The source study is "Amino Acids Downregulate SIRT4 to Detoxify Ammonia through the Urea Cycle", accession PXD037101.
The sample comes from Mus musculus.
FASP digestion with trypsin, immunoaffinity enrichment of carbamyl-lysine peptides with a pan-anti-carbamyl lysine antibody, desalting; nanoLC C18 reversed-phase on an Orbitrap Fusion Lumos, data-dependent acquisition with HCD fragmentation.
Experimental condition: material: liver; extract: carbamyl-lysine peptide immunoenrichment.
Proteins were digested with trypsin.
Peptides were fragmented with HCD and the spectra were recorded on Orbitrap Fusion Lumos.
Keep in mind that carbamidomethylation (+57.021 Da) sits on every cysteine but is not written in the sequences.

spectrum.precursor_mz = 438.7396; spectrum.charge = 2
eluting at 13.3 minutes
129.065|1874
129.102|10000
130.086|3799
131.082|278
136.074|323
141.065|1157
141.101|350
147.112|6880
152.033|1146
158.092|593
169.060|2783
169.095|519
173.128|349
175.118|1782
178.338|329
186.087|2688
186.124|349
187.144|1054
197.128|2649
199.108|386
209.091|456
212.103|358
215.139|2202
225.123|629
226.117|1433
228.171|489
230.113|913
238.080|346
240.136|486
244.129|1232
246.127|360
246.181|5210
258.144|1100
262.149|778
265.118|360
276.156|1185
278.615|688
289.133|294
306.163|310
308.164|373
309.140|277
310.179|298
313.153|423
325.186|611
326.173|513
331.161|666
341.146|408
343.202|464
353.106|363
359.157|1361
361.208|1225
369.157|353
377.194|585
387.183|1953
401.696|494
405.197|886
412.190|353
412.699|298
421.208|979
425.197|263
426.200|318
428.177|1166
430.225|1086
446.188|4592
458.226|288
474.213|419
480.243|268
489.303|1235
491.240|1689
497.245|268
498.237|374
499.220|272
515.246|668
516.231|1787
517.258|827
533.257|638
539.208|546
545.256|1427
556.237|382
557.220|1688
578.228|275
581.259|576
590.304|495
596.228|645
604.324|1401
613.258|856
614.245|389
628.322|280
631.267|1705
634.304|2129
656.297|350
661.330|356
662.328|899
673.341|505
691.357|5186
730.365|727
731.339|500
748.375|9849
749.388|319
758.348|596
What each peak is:
175.118,y1+ +R
306.163,y2+ +M
377.194,y3+ +A
491.240,y4+ +N
246.127,y4++
604.324,y5+ +I
691.357,y6+ +S
748.375,y7+ +G
186.124,b2+ +KG
158.092,y1-NH3+
289.133,y2-NH3+
474.213,y4-NH3+
673.341,y6-H2O+
730.365,y7-H2O+
731.339,y7-NH3+
169.095,b2-NH3+
430.225,p-NH3++
240.136,int. GSI-H2O
258.144,int. GSI
Leading candidate: KGSINAMR
Match confidence: 99%
Elemental formula: C35H65N13O11S
Precursor error: -0.1 ppm
Matched intensity: 23%
Bond coverage: 7 of 7
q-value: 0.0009
Source protein: Glutathione S-transferase kappa 1 (Gstk1, Q9DCM2)
Residues: 94-101
Taxon: Mus musculus
Neutral mass: 875.465 Da